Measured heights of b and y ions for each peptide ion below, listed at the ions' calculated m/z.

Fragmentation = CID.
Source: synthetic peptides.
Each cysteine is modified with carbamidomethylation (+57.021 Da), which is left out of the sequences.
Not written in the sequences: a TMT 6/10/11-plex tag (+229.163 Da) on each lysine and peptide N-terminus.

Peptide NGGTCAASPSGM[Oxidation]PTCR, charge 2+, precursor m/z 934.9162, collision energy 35
peak 533.250 I=500 [y4]
peak 790.372 I=500 [b6]
peak 861.409 I=999 [b7]
peak 948.441 I=999 [b8]

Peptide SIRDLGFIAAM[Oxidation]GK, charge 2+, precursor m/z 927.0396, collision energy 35
peak 376.276 I=250 [y1]
peak 433.297 I=125 [y2]
peak 586.387 I=125 [b3]
peak 651.370 I=125 [y4]
peak 701.414 I=999 [b4]
peak 768.942 I=125 [y12++]
peak 814.498 I=125 [b5]
peak 835.491 I=125 [y6]
peak 1131.672 I=250 [b8]
peak 1152.665 I=500 [y9]
peak 1202.709 I=125 [b9]
peak 1267.692 I=125 [y10]

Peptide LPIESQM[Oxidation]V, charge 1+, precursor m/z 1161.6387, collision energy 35
peak 343.254 I=110 [b1]
peak 393.180 I=10 [y3]
peak 440.307 I=40 [b2]
peak 480.212 I=30 [y4]
peak 553.391 I=260 [b3]
peak 609.255 I=20 [y5]
peak 682.434 I=749 [b4]
peak 769.466 I=320 [b5]
peak 819.392 I=999 [y7]
peak 897.524 I=829 [b6]
peak 1044.560 I=390 [b7]

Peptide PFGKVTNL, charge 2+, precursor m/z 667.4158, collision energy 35
peak 430.774 I=40 [y6++]
peak 444.789 I=160 [b4++]
peak 446.261 I=50 [y4]
peak 474.291 I=70 [b2]
peak 494.323 I=230 [b5++]
peak 531.313 I=50 [b3]
peak 544.847 I=330 [b6++]
peak 601.869 I=999 [b7++]
peak 803.519 I=30 [y5]
peak 860.540 I=120 [y6]
peak 888.571 I=20 [b4]
peak 987.639 I=20 [b5]
peak 1007.609 I=50 [y7]
peak 1088.687 I=10 [b6]

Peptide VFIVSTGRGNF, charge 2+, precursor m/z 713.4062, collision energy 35
peak 280.129 I=11 [y2]
peak 329.239 I=400 [b1]
peak 476.307 I=442 [b2]
peak 493.252 I=53 [y4]
peak 545.335 I=368 [b8++]
peak 549.291 I=42 [y10++]
peak 550.273 I=84 [y5]
peak 573.845 I=158 [b9++]
peak 589.391 I=473 [b3]
peak 630.867 I=915 [b10++]
peak 651.321 I=105 [y6]
peak 688.460 I=473 [b4]
peak 738.353 I=337 [y7]
peak 775.492 I=158 [b5]
peak 837.421 I=484 [y8]
peak 876.539 I=74 [b6]
peak 933.561 I=84 [b7]
peak 950.505 I=410 [y9]
peak 1097.574 I=999 [y10]
peak 1146.683 I=21 [b9]

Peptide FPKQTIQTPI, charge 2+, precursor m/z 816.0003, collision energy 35
peak 330.202 I=10 [y3]
peak 377.239 I=50 [b1]
peak 530.831 I=50 [b5++]
peak 587.373 I=100 [b6++]
peak 627.885 I=10 [y9++]
peak 651.403 I=290 [b7++]
peak 701.927 I=999 [b8++]
peak 750.453 I=10 [b9++]
peak 959.608 I=10 [b4]
peak 1060.656 I=20 [b5]
peak 1173.740 I=50 [b6]
peak 1254.762 I=80 [y9]
peak 1301.798 I=40 [b7]
peak 1402.846 I=50 [b8]

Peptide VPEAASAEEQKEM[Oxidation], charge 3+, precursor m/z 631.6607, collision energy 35
peak 295.096 I=90 [y2]
peak 329.239 I=40 [b1]
peak 390.710 I=50 [y4++]
peak 455.231 I=70 [y5++]
peak 519.752 I=70 [y6++]
peak 555.334 I=100 [b3]
peak 598.787 I=110 [y8++]
peak 652.354 I=200 [y3]
peak 697.408 I=130 [b5]
peak 734.345 I=10 [y11++]
peak 780.412 I=140 [y4]
peak 782.872 I=30 [y12++]
peak 784.440 I=100 [b6]
peak 799.943 I=999 [b11++]
peak 855.477 I=140 [b7]
peak 864.464 I=539 [b12++]
peak 909.455 I=80 [y5]
peak 984.520 I=80 [b8]
peak 1038.497 I=40 [y6]
peak 1109.535 I=10 [y7]
peak 1113.562 I=30 [b9]

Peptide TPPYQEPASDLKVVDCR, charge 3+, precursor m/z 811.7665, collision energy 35
peak 331.218 I=100 [b1]
peak 335.150 I=380 [y2]
peak 450.177 I=10 [y3]
peak 559.831 I=190 [y7++]
peak 617.345 I=10 [y8++]
peak 648.313 I=20 [y5]
peak 660.861 I=20 [y9++]
peak 688.387 I=40 [b4]
peak 696.379 I=10 [y10++]
peak 744.906 I=250 [y11++]
peak 816.445 I=10 [b5]
peak 893.493 I=40 [b12++]
peak 943.027 I=30 [b13++]
peak 945.488 I=110 [b6]
peak 954.988 I=30 [y14++]
peak 992.561 I=40 [b14++]
peak 1003.514 I=70 [y15++]
peak 1005.571 I=20 [y6]
peak 1042.541 I=30 [b7]
peak 1050.075 I=999 [b15++]
peak 1052.041 I=629 [y16++]
peak 1118.655 I=30 [y7]
peak 1130.090 I=30 [b16++]
peak 1315.637 I=60 [b10]
peak 1488.804 I=20 [y11]

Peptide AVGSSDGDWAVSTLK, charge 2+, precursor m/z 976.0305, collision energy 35
peak 301.207 I=80 [b1]
peak 376.276 I=180 [y1]
peak 400.276 I=140 [b2]
peak 457.297 I=60 [b3]
peak 489.360 I=130 [y2]
peak 544.329 I=90 [b4]
peak 590.407 I=120 [y3]
peak 603.340 I=20 [y9++]
peak 631.361 I=60 [b5]
peak 677.440 I=519 [y4]
peak 746.388 I=899 [b6]
peak 747.885 I=220 [y12++]
peak 776.508 I=220 [y5]
peak 803.410 I=50 [b7]
peak 825.930 I=10 [y14++]
peak 847.545 I=160 [y6]
peak 918.437 I=999 [b8]
peak 1033.624 I=839 [y7]
peak 1104.516 I=120 [b9]
peak 1148.651 I=30 [y8]
peak 1175.553 I=250 [b10]
peak 1205.673 I=759 [y9]
peak 1274.621 I=290 [b11]
peak 1320.700 I=70 [y10]
peak 1361.653 I=70 [b12]
peak 1407.732 I=70 [y11]
peak 1462.701 I=40 [b13]
peak 1494.764 I=50 [y12]
peak 1551.785 I=180 [y13]
peak 1575.785 I=70 [b14]
peak 1650.854 I=80 [y14]

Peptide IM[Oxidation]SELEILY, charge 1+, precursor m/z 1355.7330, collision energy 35
peak 490.290 I=20 [b2]
peak 577.322 I=10 [b3]
peak 706.364 I=90 [b4]
peak 819.448 I=110 [b5]
peak 948.491 I=579 [b6]
peak 1061.575 I=949 [b7]
peak 1174.659 I=999 [b8]

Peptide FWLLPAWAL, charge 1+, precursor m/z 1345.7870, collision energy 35
peak 377.239 I=20 [b1]
peak 557.308 I=20 [y5]
peak 563.318 I=130 [b2]
peak 676.402 I=480 [b3]
peak 789.486 I=999 [b4]
peak 886.539 I=20 [b5]
peak 957.576 I=190 [b6]
peak 969.556 I=20 [y8]
peak 1143.655 I=260 [b7]
peak 1214.692 I=669 [b8]

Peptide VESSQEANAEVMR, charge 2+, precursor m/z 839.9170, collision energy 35
peak 306.159 I=24 [y2]
peak 329.239 I=244 [b1]
peak 360.179 I=37 [y6++]
peak 405.228 I=244 [y3]
peak 458.281 I=378 [b2]
peak 524.248 I=97 [y9++]
peak 534.270 I=73 [y4]
peak 545.313 I=158 [b3]
peak 567.764 I=37 [y10++]
peak 605.308 I=195 [y5]
peak 611.280 I=49 [y11++]
peak 632.345 I=195 [b4]
peak 675.801 I=110 [y12++]
peak 719.350 I=231 [y6]
peak 760.404 I=353 [b5]
peak 790.388 I=999 [y7]
peak 889.446 I=536 [b6]
peak 919.430 I=207 [y8]
peak 960.484 I=292 [b7]
peak 1047.489 I=171 [y9]
peak 1074.526 I=195 [b8]
peak 1134.521 I=207 [y10]
peak 1145.564 I=158 [b9]
peak 1221.553 I=573 [y11]
peak 1274.606 I=378 [b10]
peak 1350.595 I=609 [y12]
peak 1373.675 I=195 [b11]
peak 1504.715 I=280 [b12]

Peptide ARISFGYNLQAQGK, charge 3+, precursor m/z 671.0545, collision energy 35
peak 229.158 I=10 [b2++]
peak 281.182 I=10 [y3++]
peak 301.207 I=30 [b1]
peak 329.216 I=10 [b4++]
peak 376.276 I=110 [y1]
peak 380.729 I=20 [y5++]
peak 402.750 I=30 [b5++]
peak 431.261 I=20 [b6++]
peak 433.297 I=470 [y2]
peak 494.293 I=20 [y7++]
peak 512.792 I=40 [b7++]
peak 561.356 I=400 [y3]
peak 570.393 I=420 [b3]
peak 575.825 I=30 [y8++]
peak 604.335 I=50 [y9++]
peak 626.356 I=509 [b9++]
peak 632.393 I=669 [y4]
peak 657.424 I=60 [b4]
peak 677.869 I=30 [y10++]
peak 690.385 I=999 [b10++]
peak 725.904 I=599 [b11++]
peak 760.451 I=160 [y5]
peak 777.927 I=10 [y12++]
peak 789.933 I=519 [b12++]
peak 804.493 I=10 [b5]
peak 818.444 I=80 [b13++]
peak 855.978 I=30 [y13++]
peak 861.514 I=30 [b6]
peak 873.536 I=50 [y6]
peak 987.578 I=20 [y7]
peak 1024.578 I=40 [b7]
peak 1138.621 I=50 [b8]
peak 1251.705 I=60 [b9]
peak 1379.763 I=30 [b10]
peak 1450.800 I=20 [b11]